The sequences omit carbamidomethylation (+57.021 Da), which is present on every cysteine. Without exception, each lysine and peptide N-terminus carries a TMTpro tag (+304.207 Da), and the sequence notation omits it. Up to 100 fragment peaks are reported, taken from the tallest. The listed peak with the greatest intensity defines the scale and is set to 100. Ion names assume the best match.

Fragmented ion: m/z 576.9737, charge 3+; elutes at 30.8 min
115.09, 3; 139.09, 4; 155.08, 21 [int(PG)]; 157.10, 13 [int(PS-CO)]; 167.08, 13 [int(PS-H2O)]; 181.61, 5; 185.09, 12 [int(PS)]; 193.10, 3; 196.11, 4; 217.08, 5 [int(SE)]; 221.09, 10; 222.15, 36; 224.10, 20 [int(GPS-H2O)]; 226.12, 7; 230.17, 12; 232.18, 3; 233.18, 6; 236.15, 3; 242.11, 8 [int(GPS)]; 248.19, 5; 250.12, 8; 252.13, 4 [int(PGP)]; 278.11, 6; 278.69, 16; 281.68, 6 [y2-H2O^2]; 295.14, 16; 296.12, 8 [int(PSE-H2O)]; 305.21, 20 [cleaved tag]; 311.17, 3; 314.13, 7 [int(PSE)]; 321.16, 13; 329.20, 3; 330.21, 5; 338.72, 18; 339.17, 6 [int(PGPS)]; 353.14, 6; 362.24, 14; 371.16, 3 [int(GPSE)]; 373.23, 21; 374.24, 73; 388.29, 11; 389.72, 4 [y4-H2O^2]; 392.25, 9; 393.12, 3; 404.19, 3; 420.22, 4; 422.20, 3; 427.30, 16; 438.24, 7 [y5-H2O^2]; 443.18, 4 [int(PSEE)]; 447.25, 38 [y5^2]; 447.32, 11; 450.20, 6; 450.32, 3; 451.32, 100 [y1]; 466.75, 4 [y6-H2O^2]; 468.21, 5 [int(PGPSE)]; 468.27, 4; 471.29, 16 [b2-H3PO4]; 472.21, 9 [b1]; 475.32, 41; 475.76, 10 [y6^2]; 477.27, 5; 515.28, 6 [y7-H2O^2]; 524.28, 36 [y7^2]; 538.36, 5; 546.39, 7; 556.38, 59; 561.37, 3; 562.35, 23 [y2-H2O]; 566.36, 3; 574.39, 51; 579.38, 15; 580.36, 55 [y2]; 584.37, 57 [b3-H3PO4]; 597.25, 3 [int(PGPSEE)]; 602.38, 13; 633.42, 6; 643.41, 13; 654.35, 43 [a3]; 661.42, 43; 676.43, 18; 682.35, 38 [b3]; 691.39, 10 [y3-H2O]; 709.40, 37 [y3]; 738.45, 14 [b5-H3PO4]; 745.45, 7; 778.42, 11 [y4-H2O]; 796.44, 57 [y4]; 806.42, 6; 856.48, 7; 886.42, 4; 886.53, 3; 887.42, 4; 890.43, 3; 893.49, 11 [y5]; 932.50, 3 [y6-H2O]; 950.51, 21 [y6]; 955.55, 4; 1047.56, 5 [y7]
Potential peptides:
#1 S[Phospho]PLPGPSEEK, 99%
PTMs: phosphorylation on S1 | Elemental formula: C61[13C]14H124N13[15N]4O26P | Calculated monoisotopic mass: 1727.8992 Da | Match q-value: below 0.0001 | Protein: Chromatin assembly factor 1 subunit B (CHAF1B, Q13112) | Protein positions: 458-467 | Neutral mass: 1727.899 Da | Residues whose order the peaks leave open: P2-L3

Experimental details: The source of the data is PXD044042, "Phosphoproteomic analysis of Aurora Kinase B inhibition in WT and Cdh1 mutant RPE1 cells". Organism(s): Homo sapiens. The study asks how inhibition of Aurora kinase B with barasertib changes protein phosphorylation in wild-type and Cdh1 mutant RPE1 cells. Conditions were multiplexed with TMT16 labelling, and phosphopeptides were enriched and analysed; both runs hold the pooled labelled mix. The sample: strain: RPE1; material: cells; tmt mix: wild type and Cdh1 mutant, barasertib and untreated. The protein sample was treated with trypsin for digestion. The measurements used Orbitrap Eclipse as the mass spectrometer and HCD for fragmentation.